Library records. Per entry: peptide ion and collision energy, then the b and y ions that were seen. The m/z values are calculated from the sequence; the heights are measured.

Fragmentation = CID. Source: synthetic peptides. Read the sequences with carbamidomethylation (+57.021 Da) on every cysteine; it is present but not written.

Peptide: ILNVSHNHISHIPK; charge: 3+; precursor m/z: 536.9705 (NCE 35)
179.128 1 y3(2+)
227.175 68 b2
244.166 32 y2
332.692 1 b6(2+)
341.218 26 b3
347.716 3 y6(2+)
357.250 9 y3
389.714 3 b7(2+)
416.245 14 y7(2+)
440.287 12 b4
458.243 52 b8(2+)
473.267 14 y8(2+)
494.309 18 y4
514.785 74 b9(2+)
527.319 6 b5
558.301 6 b10(2+)
581.341 50 y5
585.312 134 y10(2+)
626.831 42 b11(2+)
683.373 253 b12(2+)
691.868 999 y12(2+)
694.425 6 y6
731.899 16 b13(2+)
748.410 190 y13(2+)
778.421 3 b7
831.484 6 y7
915.480 11 b8
945.526 4 y8
1028.564 1 b9
1082.585 1 y9
1169.617 1 y10
1252.655 1 b11

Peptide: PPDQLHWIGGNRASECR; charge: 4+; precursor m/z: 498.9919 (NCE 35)
168.078 1 y2(2+)
175.119 28 y1
195.113 12 b2
260.126 5 y6(3+)
276.116 7 y4(2+)
298.140 6 y7(3+)
310.140 72 b3
317.147 9 y8(3+)
335.150 294 y2
336.154 56 y9(3+)
344.674 262 b6(2+)
373.849 19 y10(3+)
389.685 28 y6(2+)
435.875 105 y11(3+)
437.714 631 b7(2+)
438.198 631 b4
446.706 21 y7(2+)
457.902 37 b12(3+)
464.192 68 y3
475.217 278 y8(2+)
494.256 17 b8(2+)
503.728 109 y9(2+)
510.592 12 b14(3+)
519.256 9 y13(3+)
551.224 238 y4
551.277 238 b10(2+)
551.282 238 b5
553.606 202 b15(3+)
560.270 999 y10(2+)
600.285 82 y15(3+)
608.299 25 b11(2+)
622.261 72 y5
653.309 840 y11(2+)
686.349 12 b12(2+)
688.341 503 b6
721.839 63 y12(2+)
721.868 63 b13(2+)
778.362 49 y6
778.381 49 y13(2+)
829.905 11 b15(2+)
842.410 34 y14(2+)
874.421 40 b7
899.924 30 y15(2+)
948.450 2 y16(2+)
949.427 1 y8

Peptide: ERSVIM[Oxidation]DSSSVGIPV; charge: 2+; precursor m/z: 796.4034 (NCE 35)
286.151 7 b2
328.223 18 y3
373.183 16 b3
385.245 14 y4
424.203 3 b7(2+)
472.251 15 b4
484.313 21 y5
511.235 8 b9(2+)
571.345 10 y6
585.336 33 b5
604.285 34 b11(2+)
632.796 152 b12(2+)
658.377 7 y7
689.338 459 b13(2+)
731.882 17 y14(2+)
732.371 80 b6
737.864 207 b14(2+)
745.409 15 y8
847.398 25 b7
860.436 18 y9
934.430 14 b8
1007.471 22 y10
1021.462 24 b9
1108.494 20 b10
1120.555 8 y11
1207.562 122 b11
1219.624 6 y12
1264.584 35 b12
1306.656 7 y13
1377.668 999 b13
1474.721 2 b14

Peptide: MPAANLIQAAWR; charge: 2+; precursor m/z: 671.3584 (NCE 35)
229.101 46 b2
300.138 117 b3
361.198 238 y2
371.175 163 b4
429.253 16 y7(2+)
432.235 226 y3
485.218 105 b5
486.275 47 y8(2+)
503.272 362 y4
521.793 56 y9(2+)
557.312 56 y10(2+)
598.302 285 b6
605.838 999 y11(2+)
631.331 759 y5
711.386 126 b7
744.415 959 y6
839.444 120 b8
857.499 406 y7
910.482 74 b9
971.542 559 y8
981.519 140 b10
1042.579 330 y9
1113.616 322 y10
1167.598 111 b11
1210.669 109 y11

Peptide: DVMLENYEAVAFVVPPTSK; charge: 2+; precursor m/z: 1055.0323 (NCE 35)
335.193 9 y3
346.143 4 b3
432.245 52 y4
459.227 12 b4
473.274 3 y9(2+)
529.298 999 y5
558.327 8 y11(2+)
588.270 8 b5
628.366 229 y6
702.313 26 b6
704.380 11 y13(2+)
727.435 69 y7
761.401 6 y14(2+)
865.376 48 b7
874.503 313 y8
882.464 32 y16(2+)
945.540 256 y9
994.419 65 b8
997.519 34 y18(2+)
1044.609 68 y10
1065.456 29 b9
1115.646 48 y11
1164.524 181 b10
1235.561 203 b11
1244.688 62 y12
1382.630 81 b12
1407.752 25 y13
1481.698 255 b13
1521.795 42 y14
1580.766 735 b14
1650.837 21 y15
1677.819 10 b15
1875.920 6 b17
1962.952 13 b18

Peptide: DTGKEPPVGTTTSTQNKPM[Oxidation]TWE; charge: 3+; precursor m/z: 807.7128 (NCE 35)
266.124 24 b5(2+)
334.140 153 y2
402.198 41 b4
412.711 5 b8(2+)
435.187 50 y3
441.222 18 b9(2+)
461.210 21 y7(2+)
525.240 31 y8(2+)
531.241 137 b5
542.269 55 b11(2+)
582.223 24 y4
592.793 70 b12(2+)
619.280 95 y10(2+)
628.294 72 b6
636.309 45 b13(2+)
669.803 201 y11(2+)
679.276 391 y5
686.833 202 b14(2+)
720.327 163 y12(2+)
725.346 303 b7
750.862 393 b15(2+)
799.362 216 y14(2+)
807.884 6 b16(2+)
824.415 95 b8
871.931 653 b17(2+)
881.436 63 b9
897.422 25 y16(2+)
920.458 49 b18(2+)
921.413 214 y7
982.484 32 b10
993.975 456 b19(2+)
1010.470 28 y18(2+)
1044.499 999 b20(2+)
1049.472 76 y8
1074.518 18 y19(2+)
1083.532 46 b11
1137.539 222 b21(2+)
1150.520 40 y9
1153.552 16 y21(2+)
1184.579 45 b12
1237.552 73 y10
1271.611 23 b13
1338.599 48 y11
1372.659 25 b14
1439.647 8 y12

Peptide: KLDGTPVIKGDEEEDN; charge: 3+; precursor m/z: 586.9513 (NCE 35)
179.110 1 b3(2+)
242.186 6 b2
248.088 77 y2
258.145 1 b5(2+)
306.671 10 b6(2+)
356.205 24 b7(2+)
357.213 7 b3
377.130 34 y3
412.747 32 b8(2+)
414.235 4 b4
468.183 5 y8(2+)
476.795 159 b9(2+)
505.306 56 b10(2+)
506.173 62 y4
515.282 30 b5
524.725 11 y9(2+)
562.819 86 b11(2+)
612.335 5 b6
622.786 3 y11(2+)
627.340 276 b12(2+)
635.216 10 y5
673.310 1 y12(2+)
691.862 339 b13(2+)
701.820 1 y13(2+)
711.404 46 b7
750.242 6 y6
756.383 739 b14(2+)
759.334 3 y14(2+)
807.264 69 y7
813.896 999 b15(2+)
815.876 26 y15(2+)
824.488 102 b8
935.359 13 y8
952.583 1 b9
1009.604 1 b10
1048.443 5 y9

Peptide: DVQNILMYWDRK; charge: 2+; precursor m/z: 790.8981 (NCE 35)
303.214 182 y2
343.161 52 b3
418.241 67 y3
449.716 2 y6(2+)
457.204 195 b4
506.258 4 y7(2+)
570.288 310 b5
604.320 271 y4
619.821 129 y9(2+)
683.850 328 y10(2+)
733.385 503 y11(2+)
767.383 502 y5
814.413 91 b7
898.424 549 y6
977.476 117 b8
1011.508 999 y7
1124.592 179 y8
1163.555 72 b9
1238.635 200 y9
1278.582 41 b10
1366.694 27 y10
1434.683 51 b11

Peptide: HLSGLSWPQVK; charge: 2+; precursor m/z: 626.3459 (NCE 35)
246.181 28 y2
251.150 350 b2
338.182 21 b3
374.240 8 y3
391.203 6 b7(2+)
395.204 26 b4
439.730 8 b8(2+)
457.758 1 y8(2+)
471.293 234 y4
501.274 3 y9(2+)
503.759 31 b9(2+)
508.288 94 b5
553.293 28 b10(2+)
557.816 26 y10(2+)
595.320 126 b6
657.372 59 y5
744.404 105 y6
781.399 136 b7
857.488 22 y7
878.452 24 b8
914.509 199 y8
1001.541 999 y9
1006.510 71 b9
1105.579 66 b10
1114.625 174 y10

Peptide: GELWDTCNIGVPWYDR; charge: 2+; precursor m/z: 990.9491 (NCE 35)
290.146 3 y2
300.155 1 b3
453.209 23 y3
486.235 10 b4
560.283 1 y9(2+)
601.262 10 b5
639.289 11 y4
640.298 3 y10(2+)
690.822 1 y11(2+)
702.309 10 b6
736.341 999 y5
748.335 5 y12(2+)
835.410 40 y6
841.375 41 y13(2+)
862.340 17 b7
892.431 237 y7
897.917 30 y14(2+)
976.383 18 b8
1005.515 38 y8
1089.467 95 b9
1119.558 26 y9
1146.488 20 b10
1245.557 458 b11
1279.589 33 y10
1342.610 6 b12
1380.636 30 y11
1495.663 39 y12
1528.689 30 b13
1681.743 4 y13
1691.752 13 b14
1794.827 1 y14
1806.779 8 b15

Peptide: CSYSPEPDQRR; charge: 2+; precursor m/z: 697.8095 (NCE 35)
248.070 88 b2
331.220 47 y2
336.183 150 y5(2+)
411.133 139 b3
449.230 126 y7(2+)
459.279 999 y3
492.746 84 y8(2+)
498.165 363 b4
574.278 185 y9(2+)
574.306 185 y4
595.218 36 b5
610.754 166 b10(2+)
617.794 66 y10(2+)
671.358 767 y5
724.261 252 b6
800.401 76 y6
821.313 22 b7
897.454 76 y7
936.340 695 b8
984.486 39 y8
1064.399 32 b9
1147.549 10 y9
1220.500 159 b10

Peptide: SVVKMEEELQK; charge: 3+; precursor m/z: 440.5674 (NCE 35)
147.113 3 y1
187.108 132 b2
194.631 1 y3(2+)
259.153 2 y4(2+)
273.159 2 b5(2+)
275.171 1 y2
286.176 5 b3
323.674 2 y5(2+)
337.681 4 b6(2+)
388.195 15 y6(2+)
388.255 15 y3
402.202 5 b7(2+)
453.715 2 y7(2+)
466.723 5 b8(2+)
517.298 45 y4
517.763 45 y8(2+)
523.265 3 b9(2+)
545.312 1 b5
567.297 999 y9(2+)
587.295 3 b10(2+)
616.831 25 y10(2+)
646.341 9 y5
674.354 3 b6
775.383 3 y6
803.397 2 b7
906.424 10 y7
932.439 2 b8
1045.523 1 b9

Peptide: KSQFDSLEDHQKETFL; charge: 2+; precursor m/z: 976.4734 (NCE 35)
279.170 4 y2
344.193 8 b3
380.218 5 y3
468.227 1 b8(2+)
491.261 22 b4
509.254 20 y8(2+)
509.261 20 y4
594.270 12 b10(2+)
606.288 260 b5
630.317 3 y10(2+)
637.356 109 y5
658.299 49 b11(2+)
673.833 8 y11(2+)
693.320 27 b6
722.347 91 b12(2+)
731.346 16 y12(2+)
765.414 51 y6
786.868 113 b13(2+)
804.881 12 y13(2+)
806.404 94 b7
837.392 365 b14(2+)
868.910 51 y14(2+)
902.473 907 y7
910.926 999 b15(2+)
912.426 258 y15(2+)
935.447 132 b8
1017.500 101 y8
1050.474 445 b9
1146.543 61 y9
1187.533 181 b10
1259.627 31 y10
1315.591 170 b11
1346.659 263 y11
1443.686 75 b12
1461.686 47 y12
1572.729 12 b13
1608.754 34 y13
1673.777 4 b14
1736.813 3 y14
1823.845 11 y15

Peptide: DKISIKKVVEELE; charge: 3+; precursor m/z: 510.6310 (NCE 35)
148.060 68 y1
222.626 1 b4(2+)
244.129 36 b2
261.145 70 y2
279.168 1 b5(2+)
343.216 4 b6(2+)
357.213 46 b3
390.187 11 y3
407.263 20 b7(2+)
423.234 22 y7(2+)
444.245 20 b4
456.797 60 b8(2+)
487.282 8 y8(2+)
506.332 1 b9(2+)
519.230 10 y4
543.824 3 y9(2+)
557.329 45 b5
570.853 76 b10(2+)
587.340 41 y10(2+)
618.298 34 y5
635.374 276 b11(2+)
643.882 99 y11(2+)
685.424 19 b6
691.916 999 b12(2+)
707.929 5 y12(2+)
717.367 4 y6
813.519 3 b7
845.461 9 y7
912.588 9 b8
973.556 1 y8
1011.656 6 b9
1086.641 1 y9
1140.699 18 b10